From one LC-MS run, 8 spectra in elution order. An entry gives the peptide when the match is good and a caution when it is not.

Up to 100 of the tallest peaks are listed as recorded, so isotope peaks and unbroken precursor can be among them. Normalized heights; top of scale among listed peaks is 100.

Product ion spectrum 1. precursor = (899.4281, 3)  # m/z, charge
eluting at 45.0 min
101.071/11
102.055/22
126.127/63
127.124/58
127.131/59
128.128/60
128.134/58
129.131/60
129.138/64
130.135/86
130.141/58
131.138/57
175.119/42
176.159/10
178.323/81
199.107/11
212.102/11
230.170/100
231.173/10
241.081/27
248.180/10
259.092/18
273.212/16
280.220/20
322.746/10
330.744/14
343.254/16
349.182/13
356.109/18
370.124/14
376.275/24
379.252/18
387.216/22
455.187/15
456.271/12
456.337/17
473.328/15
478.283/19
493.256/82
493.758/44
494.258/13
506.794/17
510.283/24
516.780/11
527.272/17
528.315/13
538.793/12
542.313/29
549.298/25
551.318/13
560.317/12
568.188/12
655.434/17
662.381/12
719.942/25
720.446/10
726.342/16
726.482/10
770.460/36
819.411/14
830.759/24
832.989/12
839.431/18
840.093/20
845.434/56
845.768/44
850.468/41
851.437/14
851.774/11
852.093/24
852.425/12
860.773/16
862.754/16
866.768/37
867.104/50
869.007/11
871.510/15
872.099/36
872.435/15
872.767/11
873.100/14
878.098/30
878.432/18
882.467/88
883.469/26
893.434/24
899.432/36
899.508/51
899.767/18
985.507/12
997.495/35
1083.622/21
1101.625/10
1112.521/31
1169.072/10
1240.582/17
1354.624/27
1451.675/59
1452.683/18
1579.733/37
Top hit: [TMT6plex]-K[TMT6plex]TS[Phospho]M[Oxidation]DGAPNQDDGYLSLSSR
Estimated confidence: likely, 80%
Other candidates: [TMT6plex]-K[TMT6plex]T[Phospho]SM[Oxidation]DGAPNQDDGYLSLSSR [unlikely, 20%]
From protein: Neuron navigator 2 (Nav2, V9GXT3)
Peak labels (top candidate): {"175.119": "y1", "349.182": "y3", "549.298": "y5", "662.381": "y6", "882.467": "y8", "997.495": "y9", "1112.521": "y10", "1240.582": "y11", "1354.624": "y12", "1451.675": "y13", "726.342": "y13^2", "1579.733": "y15", "379.252": "b3-98^2", "510.283": "b5-98^2", "538.793": "b6-98^2", "1169.072": "b18-98^2", "866.768": "p-98^3", "878.098": "p-64^3", "455.187": "internal-PNQD", "101.071": "imm. Q", "230.170": "cleaved tag", "126.127": "tag reporter", "127.124": "tag reporter", "127.131": "tag reporter", "128.128": "tag reporter", "128.134": "tag reporter", "129.131": "tag reporter", "129.138": "tag reporter", "130.135": "tag reporter", "130.141": "tag reporter", "131.138": "tag reporter", "231.173": "cleaved tag isotope", "867.104": "p-98^3 isotope", "878.432": "p-64^3 isotope", "883.469": "y8 isotope", "1452.683": "y13 isotope"}

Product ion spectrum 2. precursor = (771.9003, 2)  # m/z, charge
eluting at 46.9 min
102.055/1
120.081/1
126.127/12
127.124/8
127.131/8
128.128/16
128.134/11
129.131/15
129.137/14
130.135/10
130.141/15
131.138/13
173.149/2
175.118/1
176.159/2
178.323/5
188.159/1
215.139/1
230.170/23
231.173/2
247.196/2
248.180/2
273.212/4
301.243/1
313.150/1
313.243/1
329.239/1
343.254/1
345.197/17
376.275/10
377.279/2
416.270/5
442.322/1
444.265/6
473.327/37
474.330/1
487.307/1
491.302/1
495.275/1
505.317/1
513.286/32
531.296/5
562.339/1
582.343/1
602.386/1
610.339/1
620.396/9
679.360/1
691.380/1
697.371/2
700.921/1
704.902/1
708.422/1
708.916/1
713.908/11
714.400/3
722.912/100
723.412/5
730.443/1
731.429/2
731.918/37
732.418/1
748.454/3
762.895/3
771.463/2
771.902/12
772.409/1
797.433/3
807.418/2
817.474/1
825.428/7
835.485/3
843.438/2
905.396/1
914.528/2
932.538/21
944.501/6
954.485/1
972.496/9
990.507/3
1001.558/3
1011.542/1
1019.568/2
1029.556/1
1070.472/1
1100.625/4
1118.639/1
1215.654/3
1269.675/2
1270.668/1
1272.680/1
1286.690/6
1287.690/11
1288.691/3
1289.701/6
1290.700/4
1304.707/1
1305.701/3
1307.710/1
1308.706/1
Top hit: [TMT6plex]-DVS[Phospho]PSQFPK[TMT6plex]
Estimated confidence: confident, 99%
Chemical formula: C61[13C]8H110N13[15N]2O22P; Theoretical neutral mass: 1541.7897 Da; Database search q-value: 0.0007; From protein: Nascent polypeptide-associated complex subunit alpha, muscle-specific form (Naca, P70670); Stretches of unproven order: none
Peak labels: {"376.275": "y1", "473.327": "y2", "620.396": "y3", "748.454": "y4", "835.485": "y5", "932.538": "y6", "345.197": "b1", "444.265": "b2", "1070.472": "b7", "602.386": "y3-18", "730.443": "y4-18", "731.429": "y4-17", "817.474": "y5-18", "914.528": "y6-18", "1001.558": "y7-98", "1100.625": "y8-98", "513.286": "b3-98", "610.339": "b4-98", "697.371": "b5-98", "825.428": "b6-98", "905.396": "b6-18", "972.496": "b7-98", "416.270": "a2", "722.912": "p-98^2", "762.895": "p-18^2", "771.902": "p^2", "313.150": "internal-PSQ", "120.081": "imm. F", "230.170": "cleaved tag", "126.127": "tag reporter", "127.124": "tag reporter", "127.131": "tag reporter", "128.128": "tag reporter", "128.134": "tag reporter", "129.131": "tag reporter", "129.137": "tag reporter", "130.135": "tag reporter", "130.141": "tag reporter", "131.138": "tag reporter", "231.173": "cleaved tag isotope", "377.279": "y1 isotope", "474.330": "y2 isotope", "723.412": "p-98^2 isotope", "772.409": "p^2 isotope"}

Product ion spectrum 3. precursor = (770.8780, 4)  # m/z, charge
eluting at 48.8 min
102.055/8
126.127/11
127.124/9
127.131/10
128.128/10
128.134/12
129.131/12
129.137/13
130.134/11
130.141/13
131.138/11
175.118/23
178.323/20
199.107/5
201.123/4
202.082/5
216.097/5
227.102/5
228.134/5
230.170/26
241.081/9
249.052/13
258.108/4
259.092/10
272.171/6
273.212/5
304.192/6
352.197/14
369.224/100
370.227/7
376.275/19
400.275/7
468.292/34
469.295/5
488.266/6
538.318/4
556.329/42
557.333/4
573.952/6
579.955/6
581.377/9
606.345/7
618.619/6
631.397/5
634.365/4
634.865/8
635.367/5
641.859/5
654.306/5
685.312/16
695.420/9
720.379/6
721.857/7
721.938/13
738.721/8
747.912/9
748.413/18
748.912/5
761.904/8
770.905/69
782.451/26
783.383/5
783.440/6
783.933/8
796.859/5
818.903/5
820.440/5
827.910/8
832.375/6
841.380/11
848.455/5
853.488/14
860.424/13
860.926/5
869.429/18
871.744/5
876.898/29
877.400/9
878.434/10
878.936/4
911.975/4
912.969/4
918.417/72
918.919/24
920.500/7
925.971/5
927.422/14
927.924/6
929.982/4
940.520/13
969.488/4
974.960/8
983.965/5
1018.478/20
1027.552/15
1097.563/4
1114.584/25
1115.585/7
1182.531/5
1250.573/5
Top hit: [TMT6plex]-AVSS[Phospho]PPTS[Phospho]PRPGSAATISSSASNIVPPR
Estimated confidence: probable, 85%
Other candidates: [TMT6plex]-AVSS[Phospho]PPT[Phospho]SPRPGSAATISSSASNIVPPR [unlikely, 10%]
Chemical formula: C122[13C]4H213N36[15N]O48P2; Theoretical neutral mass: 3079.4944 Da; From protein: Signal recognition particle subunit SRP72 (Srp72, F8VQC1); Stretches of unproven order: A1-V2, S3-S4, P5-R10, P11-A14
Peak labels (top candidate): {"175.118": "y1", "272.171": "y2", "369.224": "y3", "468.292": "y4", "581.377": "y5", "695.420": "y6", "782.451": "y7", "853.488": "y8", "940.520": "y9", "1027.552": "y10", "1114.584": "y11", "400.275": "b2", "654.306": "b4", "685.312": "b10^2", "841.380": "b14^2", "876.898": "b15^2", "927.422": "b16^2", "983.965": "b17^2", "1250.573": "b23^2", "352.197": "y3-17", "1097.563": "y11-17", "556.329": "b4-98", "1018.478": "b8-98", "796.859": "b13-18^2", "832.375": "b14-18^2", "827.910": "b15-98^2", "878.434": "b16-98^2", "918.417": "b16-18^2", "974.960": "b17-18^2", "273.212": "a1", "199.107": "internal-PT", "201.123": "internal-IS", "202.082": "internal-SN", "216.097": "internal-GSA", "228.134": "internal-NI", "230.170": "cleaved tag", "126.127": "tag reporter", "127.124": "tag reporter", "127.131": "tag reporter", "128.128": "tag reporter", "128.134": "tag reporter", "129.131": "tag reporter", "129.137": "tag reporter", "130.134": "tag reporter", "130.141": "tag reporter", "131.138": "tag reporter", "370.227": "y3 isotope", "469.295": "y4 isotope", "557.333": "b4-98 isotope", "877.400": "b15^2 isotope", "878.936": "b16-98^2 isotope", "918.919": "b16-18^2 isotope", "927.924": "b16^2 isotope", "1115.585": "y11 isotope"}

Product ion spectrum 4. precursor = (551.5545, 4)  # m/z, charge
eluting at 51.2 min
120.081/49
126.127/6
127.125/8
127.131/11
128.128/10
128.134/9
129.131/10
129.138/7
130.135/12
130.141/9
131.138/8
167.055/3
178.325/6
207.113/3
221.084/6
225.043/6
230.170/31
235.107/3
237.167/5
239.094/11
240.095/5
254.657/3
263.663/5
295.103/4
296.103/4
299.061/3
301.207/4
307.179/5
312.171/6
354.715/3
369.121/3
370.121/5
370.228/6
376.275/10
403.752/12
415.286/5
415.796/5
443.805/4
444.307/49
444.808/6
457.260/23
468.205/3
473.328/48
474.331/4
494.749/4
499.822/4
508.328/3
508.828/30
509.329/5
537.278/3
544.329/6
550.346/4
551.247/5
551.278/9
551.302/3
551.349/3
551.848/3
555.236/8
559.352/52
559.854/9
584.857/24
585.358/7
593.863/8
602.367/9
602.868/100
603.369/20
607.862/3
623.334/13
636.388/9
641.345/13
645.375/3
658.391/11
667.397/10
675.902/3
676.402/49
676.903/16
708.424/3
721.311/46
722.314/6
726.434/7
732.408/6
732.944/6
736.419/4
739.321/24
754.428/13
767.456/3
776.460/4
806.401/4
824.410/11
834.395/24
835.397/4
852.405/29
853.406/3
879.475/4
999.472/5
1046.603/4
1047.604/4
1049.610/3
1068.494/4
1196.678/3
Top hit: [TMT6plex]-AS[Phospho]SPSLFSTEGK[TMT6plex]PK[TMT6plex]
Estimated confidence: probable, 90%
Other candidates: [TMT6plex]-ASS[Phospho]PSLFSTEGK[TMT6plex]PK[TMT6plex] [unlikely, 10%]
Chemical formula: C87[13C]12H163N19[15N]3O31P; Theoretical neutral mass: 2202.1906 Da; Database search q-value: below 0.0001; From protein: SH3 domain-containing kinase-binding protein 1 (Sh3kbp1, Q8R550); Stretches of unproven order: none
Peak labels (top candidate): {"376.275": "y1", "473.328": "y2", "237.167": "y2^2", "415.796": "y3^2", "444.307": "y4^2", "508.828": "y5^2", "559.352": "y6^2", "602.868": "y7^2", "676.402": "y8^2", "732.944": "y9^2", "776.460": "y10^2", "301.207": "b1", "468.205": "b2", "555.236": "b3", "739.321": "b5", "852.405": "b6", "999.472": "b7", "499.822": "y5-18^2", "593.863": "y7-18^2", "667.397": "y8-18^2", "767.456": "y10-18^2", "370.228": "b2-98", "457.260": "b3-98", "641.345": "b5-98", "721.311": "b5-18", "754.428": "b6-98", "834.395": "b6-18", "1068.494": "b8-18", "824.410": "a6", "207.113": "internal-FS-28", "235.107": "internal-FS", "415.286": "internal-GK[TMT6plex]", "544.329": "internal-EGK[TMT6plex]", "645.375": "internal-TEGK[TMT6plex]", "120.081": "imm. F", "230.170": "cleaved tag", "126.127": "tag reporter", "127.125": "tag reporter", "127.131": "tag reporter", "128.128": "tag reporter", "128.134": "tag reporter", "129.131": "tag reporter", "129.138": "tag reporter", "130.135": "tag reporter", "130.141": "tag reporter", "131.138": "tag reporter", "444.808": "y4^2 isotope", "474.331": "y2 isotope", "509.329": "y5^2 isotope", "559.854": "y6^2 isotope", "603.369": "y7^2 isotope", "676.903": "y8^2 isotope", "722.314": "b5-18 isotope", "835.397": "b6-18 isotope", "853.406": "b6 isotope"}

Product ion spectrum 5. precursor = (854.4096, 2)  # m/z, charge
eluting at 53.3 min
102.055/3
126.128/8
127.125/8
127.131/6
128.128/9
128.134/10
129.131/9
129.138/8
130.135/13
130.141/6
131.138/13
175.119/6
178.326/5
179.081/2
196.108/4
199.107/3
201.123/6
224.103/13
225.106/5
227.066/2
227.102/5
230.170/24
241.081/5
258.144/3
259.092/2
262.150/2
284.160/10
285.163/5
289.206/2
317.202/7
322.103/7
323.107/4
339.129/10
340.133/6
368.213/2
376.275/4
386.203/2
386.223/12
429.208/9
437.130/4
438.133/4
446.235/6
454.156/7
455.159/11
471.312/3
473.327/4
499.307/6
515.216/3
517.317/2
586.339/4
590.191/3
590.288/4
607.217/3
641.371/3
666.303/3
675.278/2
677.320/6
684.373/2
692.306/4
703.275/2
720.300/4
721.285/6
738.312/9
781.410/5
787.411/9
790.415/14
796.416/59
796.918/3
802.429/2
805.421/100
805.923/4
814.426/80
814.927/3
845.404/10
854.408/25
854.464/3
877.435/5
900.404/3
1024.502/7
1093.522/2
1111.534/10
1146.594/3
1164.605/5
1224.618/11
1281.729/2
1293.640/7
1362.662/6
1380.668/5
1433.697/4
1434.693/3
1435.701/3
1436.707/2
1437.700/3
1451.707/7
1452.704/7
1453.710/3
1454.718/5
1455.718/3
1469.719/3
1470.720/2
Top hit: [TMT6plex]-SS[Phospho]LSFSLSGSPSSR
Estimated confidence: probable, 90%
Chemical formula: C66[13C]4H116N18[15N]O28P; Theoretical neutral mass: 1706.8079 Da; From protein: Unconventional myosin-XVIIIa (Myo18a, A0A4Y5WWJ7); Stretches of unproven order: S6-L7, G9-S10, P11-S12
Peak labels: {"175.119": "y1", "262.150": "y2", "446.235": "y4", "590.288": "y6", "677.320": "y7", "877.435": "y9", "1024.502": "y10", "1111.534": "y11", "1224.618": "y12", "317.202": "b1", "429.208": "y4-17", "1093.522": "y11-18", "1293.640": "y13-98", "386.223": "b2-98", "499.307": "b3-98", "586.339": "b4-98", "666.303": "b4-18", "900.404": "b6-18", "1164.605": "b10-98", "289.206": "a1", "805.421": "p-98^2", "845.404": "p-18^2", "854.408": "p^2", "258.144": "internal-LSG", "230.170": "cleaved tag", "126.128": "tag reporter", "127.125": "tag reporter", "127.131": "tag reporter", "128.128": "tag reporter", "128.134": "tag reporter", "129.131": "tag reporter", "129.138": "tag reporter", "130.135": "tag reporter", "130.141": "tag reporter", "131.138": "tag reporter", "805.923": "p-98^2 isotope"}

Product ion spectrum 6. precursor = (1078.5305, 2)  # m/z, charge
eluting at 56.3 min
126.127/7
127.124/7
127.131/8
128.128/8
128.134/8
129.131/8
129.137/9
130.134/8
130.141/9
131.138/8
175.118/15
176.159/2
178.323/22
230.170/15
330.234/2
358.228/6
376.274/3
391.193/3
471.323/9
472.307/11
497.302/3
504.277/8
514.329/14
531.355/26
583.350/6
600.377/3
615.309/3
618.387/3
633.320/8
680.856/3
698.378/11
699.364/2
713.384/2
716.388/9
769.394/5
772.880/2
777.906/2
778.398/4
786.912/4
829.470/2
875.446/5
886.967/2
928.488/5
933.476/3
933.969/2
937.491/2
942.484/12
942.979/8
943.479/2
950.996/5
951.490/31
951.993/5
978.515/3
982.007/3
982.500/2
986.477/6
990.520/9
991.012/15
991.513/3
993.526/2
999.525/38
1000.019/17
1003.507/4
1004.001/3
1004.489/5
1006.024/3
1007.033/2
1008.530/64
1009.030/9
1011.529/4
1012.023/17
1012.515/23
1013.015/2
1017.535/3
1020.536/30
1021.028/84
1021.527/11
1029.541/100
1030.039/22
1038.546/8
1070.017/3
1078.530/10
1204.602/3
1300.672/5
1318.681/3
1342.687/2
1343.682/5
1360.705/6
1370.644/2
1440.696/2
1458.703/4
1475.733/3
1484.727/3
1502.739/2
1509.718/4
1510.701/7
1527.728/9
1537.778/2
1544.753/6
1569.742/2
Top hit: [TMT6plex]-QRS[Phospho]DLSRELEEISER
Estimated confidence: confident, 98%
Chemical formula: C82[13C]4H148N26[15N]O35P; Theoretical neutral mass: 2155.0473 Da; Stretches of unproven order: L5-R7, L9-E10, S13-E14
Peak labels: {"175.118": "y1", "391.193": "y3", "504.277": "y4", "633.320": "y5", "875.446": "y7", "1004.489": "y8", "1360.705": "y11", "680.856": "y11^2", "1475.733": "y12", "358.228": "b1", "514.329": "b2", "615.309": "y5-18", "986.477": "y8-18", "1342.687": "y11-18", "1343.682": "y11-17", "1458.703": "y12-17", "1544.753": "y13-98", "772.880": "y13-98^2", "497.302": "b2-17", "583.350": "b3-98", "698.378": "b4-98", "713.384": "b10-98^2", "777.906": "b11-98^2", "942.484": "b14-98^2", "330.234": "a1", "1029.541": "p-98^2", "1078.530": "p^2", "230.170": "cleaved tag", "126.127": "tag reporter", "127.124": "tag reporter", "127.131": "tag reporter", "128.128": "tag reporter", "128.134": "tag reporter", "129.131": "tag reporter", "129.137": "tag reporter", "130.134": "tag reporter", "130.141": "tag reporter", "131.138": "tag reporter", "942.979": "b14-98^2 isotope", "943.479": "b14-98^2 2nd isotope", "1030.039": "p-98^2 isotope"}

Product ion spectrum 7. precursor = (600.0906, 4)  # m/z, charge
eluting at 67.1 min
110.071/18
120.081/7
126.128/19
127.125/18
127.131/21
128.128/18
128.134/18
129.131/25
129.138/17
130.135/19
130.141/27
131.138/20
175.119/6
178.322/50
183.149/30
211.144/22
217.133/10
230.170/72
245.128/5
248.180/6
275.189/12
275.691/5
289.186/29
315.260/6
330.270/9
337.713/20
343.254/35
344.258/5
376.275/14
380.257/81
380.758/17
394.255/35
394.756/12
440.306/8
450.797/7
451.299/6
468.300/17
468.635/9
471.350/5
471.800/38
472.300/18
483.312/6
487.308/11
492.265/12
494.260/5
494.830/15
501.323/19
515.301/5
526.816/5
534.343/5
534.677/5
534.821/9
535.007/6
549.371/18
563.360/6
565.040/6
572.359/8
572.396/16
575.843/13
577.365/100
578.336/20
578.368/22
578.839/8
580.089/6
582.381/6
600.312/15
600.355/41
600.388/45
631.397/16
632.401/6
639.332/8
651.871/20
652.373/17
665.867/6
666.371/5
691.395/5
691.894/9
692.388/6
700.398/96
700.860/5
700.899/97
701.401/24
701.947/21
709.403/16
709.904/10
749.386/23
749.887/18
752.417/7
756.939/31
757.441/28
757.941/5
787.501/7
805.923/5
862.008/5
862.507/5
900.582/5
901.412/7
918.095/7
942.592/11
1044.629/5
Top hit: [TMT6plex]-LPHPILPFSGS[Phospho]PEALK[TMT6plex]R
Estimated confidence: probable, 95%
Chemical formula: C103[13C]8H180N25[15N]2O29P; Theoretical neutral mass: 2396.3387 Da; From protein: FYVE, RhoGEF and PH domain-containing protein 6 (Fgd6, Q69ZL1); Stretches of unproven order: F8-S11, P12-K16
Peak labels: {"175.119": "y1", "942.592": "y6", "471.800": "y6^2", "700.860": "y10^2", "749.386": "y11^2", "805.923": "y12^2", "343.254": "b1", "440.306": "b2", "577.365": "b3", "289.186": "b3^2", "337.713": "b4^2", "787.501": "b5", "394.255": "b5^2", "900.582": "b6", "450.797": "b6^2", "534.821": "y8-98^2", "578.336": "y9-98^2", "651.871": "y10-98^2", "700.398": "y11-98^2", "756.939": "y12-98^2", "862.008": "y14-98^2", "315.260": "a1", "549.371": "a3", "183.149": "internal-PI-28", "211.144": "internal-PI", "217.133": "internal-PF-28", "245.128": "internal-PF", "471.350": "internal-LK[TMT6plex]", "110.071": "imm. H", "120.081": "imm. F", "230.170": "cleaved tag", "126.128": "tag reporter", "127.125": "tag reporter", "127.131": "tag reporter", "128.128": "tag reporter", "128.134": "tag reporter", "129.131": "tag reporter", "129.138": "tag reporter", "130.135": "tag reporter", "130.141": "tag reporter", "131.138": "tag reporter", "344.258": "b1 isotope", "394.756": "b5^2 isotope", "451.299": "b6^2 isotope", "472.300": "y6^2 isotope", "578.368": "b3 isotope", "578.839": "y9-98^2 isotope", "652.373": "y10-98^2 isotope", "700.899": "y11-98^2 isotope", "701.401": "y11-98^2 2nd isotope", "749.887": "y11^2 isotope", "757.441": "y12-98^2 isotope", "757.941": "y12-98^2 2nd isotope", "862.507": "y14-98^2 isotope"}

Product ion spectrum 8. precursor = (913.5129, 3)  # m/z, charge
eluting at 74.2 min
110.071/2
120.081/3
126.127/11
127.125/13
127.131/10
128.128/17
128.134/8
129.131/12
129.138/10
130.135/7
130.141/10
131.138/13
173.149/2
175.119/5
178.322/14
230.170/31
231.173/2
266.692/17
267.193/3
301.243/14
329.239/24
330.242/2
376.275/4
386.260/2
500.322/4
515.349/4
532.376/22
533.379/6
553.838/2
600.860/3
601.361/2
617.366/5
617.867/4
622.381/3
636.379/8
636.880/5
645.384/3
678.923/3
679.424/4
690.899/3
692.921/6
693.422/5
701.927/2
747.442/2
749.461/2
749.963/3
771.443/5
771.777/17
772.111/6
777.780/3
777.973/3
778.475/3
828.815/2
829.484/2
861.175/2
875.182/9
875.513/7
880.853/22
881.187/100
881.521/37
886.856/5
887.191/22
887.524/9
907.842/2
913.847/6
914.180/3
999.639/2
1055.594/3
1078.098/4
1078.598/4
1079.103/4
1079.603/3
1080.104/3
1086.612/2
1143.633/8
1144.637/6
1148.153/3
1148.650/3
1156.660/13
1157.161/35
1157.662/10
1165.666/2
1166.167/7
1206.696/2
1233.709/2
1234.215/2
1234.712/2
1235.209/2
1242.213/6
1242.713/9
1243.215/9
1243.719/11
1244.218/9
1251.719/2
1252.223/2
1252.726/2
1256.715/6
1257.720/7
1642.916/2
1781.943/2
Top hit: [TMT6plex]-VPK[TMT6plex]FS[Phospho]GGSAIIGYYLDK[TMT6plex]R
Estimated confidence: confident, 99%
Chemical formula: C116[13C]12H204N26[15N]3O34P; Theoretical neutral mass: 2737.5177 Da; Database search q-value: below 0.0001; From protein: Myomesin 2 (Myom2, Q14BI5); Stretches of unproven order: P2-I10, Y13-D16
Peak labels: {"175.119": "y1", "532.376": "y2", "266.692": "y2^2", "1086.612": "y6", "1143.633": "y7", "1256.715": "y8", "329.239": "b1", "515.349": "y2-17", "1156.660": "y17-98^2", "999.639": "b5-98", "500.322": "b5-98^2", "600.860": "b8-98^2", "636.379": "b9-98^2", "692.921": "b10-98^2", "749.461": "b11-98^2", "777.973": "b12-98^2", "1233.709": "b17-98^2", "301.243": "a1", "880.853": "p-98^3", "907.842": "p-17^3", "120.081": "imm. F", "230.170": "cleaved tag", "126.127": "tag reporter", "127.125": "tag reporter", "127.131": "tag reporter", "128.128": "tag reporter", "128.134": "tag reporter", "129.131": "tag reporter", "129.138": "tag reporter", "130.135": "tag reporter", "130.141": "tag reporter", "131.138": "tag reporter", "231.173": "cleaved tag isotope", "267.193": "y2^2 isotope", "330.242": "b1 isotope", "533.379": "y2 isotope", "601.361": "b8-98^2 isotope", "636.880": "b9-98^2 isotope", "693.422": "b10-98^2 isotope", "749.963": "b11-98^2 isotope", "778.475": "b12-98^2 isotope", "1144.637": "y7 isotope", "1234.215": "b17-98^2 isotope", "1234.712": "b17-98^2 2nd isotope", "1235.209": "b17-98^2 3rd isotope", "1257.720": "y8 isotope"}

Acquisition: The sample analysed here came from Mus musculus. Conditions of this sample: strain: C57BL/6J; material: quadriceps muscle; extract: TiO2 phosphopeptide enrichment (acetyl-lysine flow-through); sex: female; mixed groups: young, aged, aged + Corylin, pooled reference. Proteolysis was carried out with trypsin. The peptides were measured on Orbitrap Fusion Lumos.